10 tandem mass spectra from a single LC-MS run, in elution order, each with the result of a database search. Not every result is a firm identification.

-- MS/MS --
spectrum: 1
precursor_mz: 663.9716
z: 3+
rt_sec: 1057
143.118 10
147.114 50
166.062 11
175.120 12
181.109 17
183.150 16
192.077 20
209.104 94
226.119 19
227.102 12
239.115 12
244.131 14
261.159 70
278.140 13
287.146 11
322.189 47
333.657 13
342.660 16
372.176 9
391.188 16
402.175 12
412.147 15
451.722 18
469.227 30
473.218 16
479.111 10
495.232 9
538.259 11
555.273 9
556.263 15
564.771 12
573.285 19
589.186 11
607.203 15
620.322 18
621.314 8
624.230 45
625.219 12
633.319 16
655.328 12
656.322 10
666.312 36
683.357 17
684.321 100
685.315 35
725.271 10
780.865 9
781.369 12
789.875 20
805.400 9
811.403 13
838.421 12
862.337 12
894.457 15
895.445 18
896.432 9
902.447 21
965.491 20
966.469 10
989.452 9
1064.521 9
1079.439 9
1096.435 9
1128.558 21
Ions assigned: 147.114 -> y1 +K | 261.159 -> y2 +N | 412.147 -> y3 +C(+47.98) | 624.230 -> y5 +PD | 725.271 -> y6 +T | 862.337 -> y7 +H | 1096.435 -> y9 +AY | 209.104 -> b2 +AH | 322.189 -> b3 +L | 469.227 -> b4 +M(+15.99) | 556.263 -> b5 +S | 684.321 -> b6 +Q | 342.660 -> b6++ | 781.369 -> b7 +P | 391.188 -> b7++ | 894.457 -> b8 +L | 965.491 -> b9 +A | 1128.558 -> b10 +Y | 564.771 -> b10++ | 633.319 -> b11++ +H | 789.875 -> b14++ +TPD | 244.131 -> y2-NH3 | 607.203 -> y5-NH3 | 620.322 -> b6-CH4SO | 666.312 -> b6-H2O | 333.657 -> b6-H2O++ | 780.865 -> b14-H2O++ | 181.109 -> a2 | 656.322 -> a6 | 226.119 -> int QP | 239.115 -> int HT | 402.175 -> int YHT | 473.218 -> int AYHT | 683.357 -> int PLAYHT
Putative peptide: AHLM(+15.99)SQPLAYHTPDC(+47.98)NK, fairly high
Species: Homo sapiens

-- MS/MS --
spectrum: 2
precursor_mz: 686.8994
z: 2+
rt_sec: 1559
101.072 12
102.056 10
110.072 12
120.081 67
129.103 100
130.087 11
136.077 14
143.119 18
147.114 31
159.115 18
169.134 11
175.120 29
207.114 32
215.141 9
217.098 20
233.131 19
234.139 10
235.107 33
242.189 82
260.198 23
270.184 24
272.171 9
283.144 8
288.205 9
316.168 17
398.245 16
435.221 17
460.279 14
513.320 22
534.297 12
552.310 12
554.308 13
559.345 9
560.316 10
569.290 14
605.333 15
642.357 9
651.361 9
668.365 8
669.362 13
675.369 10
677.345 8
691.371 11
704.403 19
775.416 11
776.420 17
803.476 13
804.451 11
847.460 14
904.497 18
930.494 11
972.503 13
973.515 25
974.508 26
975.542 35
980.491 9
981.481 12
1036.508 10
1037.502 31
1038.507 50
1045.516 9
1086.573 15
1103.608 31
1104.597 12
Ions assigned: 147.114 -> y1 +K | 435.221 -> y5 | 534.297 -> y6 +V | 605.333 -> y7 +A | 704.403 -> y8 +V | 803.476 -> y9 +V | 904.497 -> y10 +T | 975.542 -> y11 +A | 1103.608 -> y12 +Q | 552.310 -> y12++ | 270.184 -> b2 +(+57.02)-VL | 398.245 -> b3 +Q | 130.087 -> y1-NH3 | 1086.573 -> y12-NH3 | 129.103 -> a1 | 242.189 -> a2 | 101.072 -> imm(Q)
Putative peptide: (+57.02)-VLQATVVAVGSGSK, medium

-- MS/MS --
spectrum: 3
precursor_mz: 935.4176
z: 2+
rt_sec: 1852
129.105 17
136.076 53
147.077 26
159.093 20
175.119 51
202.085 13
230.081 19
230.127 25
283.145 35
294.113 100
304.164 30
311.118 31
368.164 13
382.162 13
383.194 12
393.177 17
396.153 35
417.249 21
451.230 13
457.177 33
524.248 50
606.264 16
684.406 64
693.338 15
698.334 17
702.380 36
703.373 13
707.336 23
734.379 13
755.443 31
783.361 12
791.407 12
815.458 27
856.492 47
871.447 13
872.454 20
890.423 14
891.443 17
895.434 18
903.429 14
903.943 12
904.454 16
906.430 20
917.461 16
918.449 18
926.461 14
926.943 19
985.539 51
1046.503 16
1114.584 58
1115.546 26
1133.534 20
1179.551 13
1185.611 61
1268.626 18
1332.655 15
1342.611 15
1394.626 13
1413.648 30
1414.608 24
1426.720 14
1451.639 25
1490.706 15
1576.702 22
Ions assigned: 147.077 -> y1 +Q | 294.113 -> y2 +M(+15.99) | 457.177 -> y3 +Y | 396.153 -> b3 +(+27.99)-ETH | 524.248 -> b4 +K | 734.379 -> b6 +PL | 791.407 -> b7 +G | 906.430 -> b8 +D | 1179.551 -> b10 +WS | 1342.611 -> b11 +Y | 1413.648 -> b12 +A | 1576.702 -> b13 +Y | 393.177 -> y3-CH4SO | 383.194 -> int PLGD | 136.076 -> imm(Y) | 159.093 -> imm(W)
Putative peptide: (+27.99)-ETHKPLGDWSYAYM(+15.99)Q, low / ETHK(+27.99)PLGDWSYAYM(+15.99)Q, very low / ET(+27.99)HKPLGDWSYAYM(+15.99)Q, very low
Same sequence; the site is what is uncertain.
Species: Homo sapiens

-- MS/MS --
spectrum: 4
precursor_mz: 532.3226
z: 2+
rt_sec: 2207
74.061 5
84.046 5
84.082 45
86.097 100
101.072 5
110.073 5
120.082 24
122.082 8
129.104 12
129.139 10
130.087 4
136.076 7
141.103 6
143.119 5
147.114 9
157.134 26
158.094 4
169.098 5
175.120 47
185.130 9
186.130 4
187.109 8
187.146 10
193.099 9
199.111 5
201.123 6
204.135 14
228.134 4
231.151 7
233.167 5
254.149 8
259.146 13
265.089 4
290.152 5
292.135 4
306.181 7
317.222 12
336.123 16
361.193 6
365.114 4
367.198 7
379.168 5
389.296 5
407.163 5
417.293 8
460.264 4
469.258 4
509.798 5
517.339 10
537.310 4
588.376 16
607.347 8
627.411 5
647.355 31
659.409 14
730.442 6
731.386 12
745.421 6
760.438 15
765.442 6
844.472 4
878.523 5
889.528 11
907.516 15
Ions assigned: 175.120 -> y1 +R | 290.152 -> y2 +D | 647.355 -> y5 +PLF | 760.438 -> y6 +L | 907.516 -> y7 +F | 157.134 -> b1 +(+28.03)-K | 417.293 -> b3 +FL | 627.411 -> b5 +PL | 889.528 -> b7 +FD | 158.094 -> y1-NH3 | 129.139 -> a1 | 389.296 -> a3 | 84.082 -> imm(K-NH3) | 86.097 -> imm(L/I) | 120.082 -> imm(F)
Putative peptide: (+28.03)-KFLPLFDR, low / K(+28.03)FLPLFDR, very low
Same sequence; the site is what is uncertain.
Species: Homo sapiens

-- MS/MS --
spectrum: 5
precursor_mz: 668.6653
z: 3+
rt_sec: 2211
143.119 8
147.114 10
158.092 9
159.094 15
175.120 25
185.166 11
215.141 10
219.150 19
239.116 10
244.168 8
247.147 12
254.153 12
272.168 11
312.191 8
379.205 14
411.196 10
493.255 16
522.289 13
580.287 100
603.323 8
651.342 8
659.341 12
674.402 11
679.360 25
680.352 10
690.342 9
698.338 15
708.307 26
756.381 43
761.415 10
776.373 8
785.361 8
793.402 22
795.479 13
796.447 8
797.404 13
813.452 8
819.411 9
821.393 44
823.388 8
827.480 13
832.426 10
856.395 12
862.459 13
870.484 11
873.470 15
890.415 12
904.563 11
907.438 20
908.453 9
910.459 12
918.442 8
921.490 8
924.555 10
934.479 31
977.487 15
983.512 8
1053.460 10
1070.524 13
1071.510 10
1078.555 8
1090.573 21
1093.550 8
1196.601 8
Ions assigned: 175.120 -> y1 +R | 379.205 -> y3 +FG | 493.255 -> y4 +N | 580.287 -> y5 +S | 679.360 -> y6 +V | 793.402 -> y7 +N | 907.438 -> y8 +N | 1070.524 -> y9 +Y | 708.307 -> b6 | 821.393 -> b7 +L | 411.196 -> b7++ | 934.479 -> b8 +L | 158.092 -> y1-NH3 | 776.373 -> y7-NH3 | 890.415 -> y8-NH3
Putative peptide: MYDAAK(+27.99)LLYNNVSNFGR, low / (+27.99)-MYDAAKLLYNNVSNFGR, low
Same sequence; the site is what is uncertain.
Species: Homo sapiens

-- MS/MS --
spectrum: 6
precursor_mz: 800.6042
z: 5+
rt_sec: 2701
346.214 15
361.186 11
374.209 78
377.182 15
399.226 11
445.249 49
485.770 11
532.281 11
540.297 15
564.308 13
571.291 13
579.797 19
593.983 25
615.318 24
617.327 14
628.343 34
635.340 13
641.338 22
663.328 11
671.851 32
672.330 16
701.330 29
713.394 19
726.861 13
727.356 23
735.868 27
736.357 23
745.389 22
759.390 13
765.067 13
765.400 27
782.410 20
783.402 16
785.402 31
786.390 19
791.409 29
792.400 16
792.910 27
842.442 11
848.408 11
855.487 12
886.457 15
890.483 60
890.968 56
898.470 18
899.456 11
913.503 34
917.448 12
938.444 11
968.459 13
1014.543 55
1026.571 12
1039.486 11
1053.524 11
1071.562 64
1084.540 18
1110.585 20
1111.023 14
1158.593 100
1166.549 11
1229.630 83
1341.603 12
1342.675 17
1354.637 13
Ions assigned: 713.394 -> y7 | 1071.562 -> y10 +DDK | 1342.675 -> y12 +QE(+14.02) | 671.851 -> y12++ | 735.868 -> y13++ +Q | 785.402 -> y14++ +V | 890.483 -> y16++ +PL | 593.983 -> y16+++ | 377.182 -> b3 +VYN | 917.448 -> b16++ | 886.457 -> b24+++ | 1053.524 -> y10-H2O | 663.328 -> y12-NH3++ | 726.861 -> y13-H2O++ | 727.356 -> y13-NH3++ | 848.408 -> b7-H2O
Putative peptide: VYNLDFNPPHVHGIDDVTGEPLVQQE(+14.02)DDKPEAVAAR, very low / VYNLDFNPPHVHGIDDVTGEPLVQQEDDK(+14.02)PEAVAAR, very low
Same sequence; the site is what is uncertain.

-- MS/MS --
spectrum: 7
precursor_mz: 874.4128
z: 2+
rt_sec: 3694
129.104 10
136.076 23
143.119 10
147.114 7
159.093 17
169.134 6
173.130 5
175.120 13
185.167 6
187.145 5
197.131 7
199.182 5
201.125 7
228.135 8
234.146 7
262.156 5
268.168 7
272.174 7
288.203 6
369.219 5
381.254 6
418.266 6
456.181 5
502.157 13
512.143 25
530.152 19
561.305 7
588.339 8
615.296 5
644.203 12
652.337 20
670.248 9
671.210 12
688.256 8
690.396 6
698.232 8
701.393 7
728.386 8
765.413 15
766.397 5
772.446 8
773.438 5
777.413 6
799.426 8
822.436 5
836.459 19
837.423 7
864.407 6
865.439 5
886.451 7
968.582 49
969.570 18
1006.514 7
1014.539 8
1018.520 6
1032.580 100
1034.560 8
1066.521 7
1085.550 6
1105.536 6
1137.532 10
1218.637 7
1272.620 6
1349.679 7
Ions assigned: 147.114 -> y1 +K | 234.146 -> y2 +S | 418.266 -> y4 +LA | 652.337 -> y6 +SM(+15.99) | 765.413 -> y7 +I | 836.459 -> y8 +A | 1032.580 -> y10 +PV | 530.152 -> b4 | 129.104 -> y1-H2O | 588.339 -> y6-CH4SO | 968.582 -> y10-CH4SO | 512.143 -> b4-H2O | 698.232 -> b5-H2O | 268.168 -> int PVA | 381.254 -> int PVAI | 136.076 -> imm(Y) | 159.093 -> imm(W)
Putative peptide: YC(+47.98)NTWPVAISM(+15.99)LASK, fairly high
Species: Homo sapiens

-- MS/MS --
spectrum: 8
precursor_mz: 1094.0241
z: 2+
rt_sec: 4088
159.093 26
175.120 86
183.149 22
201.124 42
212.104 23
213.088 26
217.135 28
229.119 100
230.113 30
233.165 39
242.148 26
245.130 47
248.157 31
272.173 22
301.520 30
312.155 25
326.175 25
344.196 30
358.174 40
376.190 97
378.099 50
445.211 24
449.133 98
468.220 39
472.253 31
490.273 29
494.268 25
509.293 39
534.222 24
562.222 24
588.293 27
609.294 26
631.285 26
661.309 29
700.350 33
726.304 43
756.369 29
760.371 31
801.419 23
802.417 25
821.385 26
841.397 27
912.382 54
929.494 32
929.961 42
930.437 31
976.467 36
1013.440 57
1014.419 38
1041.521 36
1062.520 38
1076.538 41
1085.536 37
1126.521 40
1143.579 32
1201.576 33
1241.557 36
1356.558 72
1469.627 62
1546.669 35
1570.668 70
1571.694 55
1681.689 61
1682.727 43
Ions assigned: 248.157 -> y2 +TK | 726.304 -> y6 | 912.382 -> y7 +W | 1013.440 -> y8 +T | 1126.521 -> y9 +L | 1241.557 -> y10 +D | 1356.558 -> y11 +D | 1469.627 -> y12 +L | 1570.668 -> y13 +T | 229.119 -> b2 +EV | 376.190 -> b3 +F | 358.174 -> b3-H2O | 201.124 -> a2 | 490.273 -> int FIQT | 159.093 -> imm(W)
Putative peptide: EVFIQTLDDLTWM(+31.99)DAETK, fairly high
Species: Homo sapiens

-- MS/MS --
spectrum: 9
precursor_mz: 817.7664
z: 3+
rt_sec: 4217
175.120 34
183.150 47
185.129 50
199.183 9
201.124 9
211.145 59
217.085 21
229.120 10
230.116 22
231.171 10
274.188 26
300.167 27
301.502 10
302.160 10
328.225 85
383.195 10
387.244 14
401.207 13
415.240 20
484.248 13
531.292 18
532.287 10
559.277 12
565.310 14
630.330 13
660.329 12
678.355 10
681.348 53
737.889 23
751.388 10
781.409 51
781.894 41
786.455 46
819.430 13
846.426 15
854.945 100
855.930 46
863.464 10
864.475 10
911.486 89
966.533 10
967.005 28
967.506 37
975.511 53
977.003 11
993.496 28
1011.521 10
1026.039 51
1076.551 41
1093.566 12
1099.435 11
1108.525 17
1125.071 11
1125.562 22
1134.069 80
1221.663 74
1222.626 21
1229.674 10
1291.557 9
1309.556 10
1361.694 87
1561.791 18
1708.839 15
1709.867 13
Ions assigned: 175.120 -> y1 +R | 274.188 -> y2 +V | 531.292 -> y4 +QE | 660.329 -> y5 +E | 846.426 -> y6 +W | 993.496 -> y7 +F | 1108.525 -> y8 +D | 1361.694 -> y10 +PK(+28.03) | 681.348 -> y10++ | 737.889 -> y11++ +L | 1561.791 -> y12 +S | 781.409 -> y12++ | 854.945 -> y13++ +F | 911.486 -> y14++ +L | 975.511 -> y15++ +Q | 1026.039 -> y16++ +T | 1076.551 -> y17++ +T | 1134.069 -> y18++ +D | 185.129 -> b2 +AI | 401.207 -> b4 +DT | 967.005 -> y15-NH3++ | 1125.071 -> y18-H2O++ | 1125.562 -> y18-NH3++ | 383.195 -> b4-H2O | 484.248 -> b5-H2O | 183.150 -> int LP-CO | 201.124 -> int SL | 211.145 -> int LP | 217.085 -> int DT | 229.120 -> int ID | 230.116 -> int TQ | 967.506 -> y15-NH3++ isotope
Putative peptide: AIDTTQLFSLPK(+28.03)DFWEQEVR, fairly high
Species: Homo sapiens

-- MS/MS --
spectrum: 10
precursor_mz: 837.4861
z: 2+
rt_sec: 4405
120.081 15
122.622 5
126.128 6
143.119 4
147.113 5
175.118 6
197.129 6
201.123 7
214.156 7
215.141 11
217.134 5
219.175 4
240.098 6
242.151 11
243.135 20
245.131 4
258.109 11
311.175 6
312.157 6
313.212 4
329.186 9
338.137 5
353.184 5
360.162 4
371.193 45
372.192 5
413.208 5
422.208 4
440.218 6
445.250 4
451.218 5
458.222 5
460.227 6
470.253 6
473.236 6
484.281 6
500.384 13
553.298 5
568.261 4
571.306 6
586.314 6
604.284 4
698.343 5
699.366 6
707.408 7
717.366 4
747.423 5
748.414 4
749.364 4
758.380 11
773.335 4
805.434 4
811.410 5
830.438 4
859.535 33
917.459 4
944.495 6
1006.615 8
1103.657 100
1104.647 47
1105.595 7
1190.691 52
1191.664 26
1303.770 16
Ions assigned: no assignments
Putative peptide: no confident match

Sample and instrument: Organism: Homo sapiens. Sample conditions: material: kidney biopsy, formalin-fixed paraffin-embedded; clinical group: focal segmental glomerulosclerosis (children). Digestion: trypsin. The mass spectrometer used was Q Exactive HF, with HCD as the fragmentation method.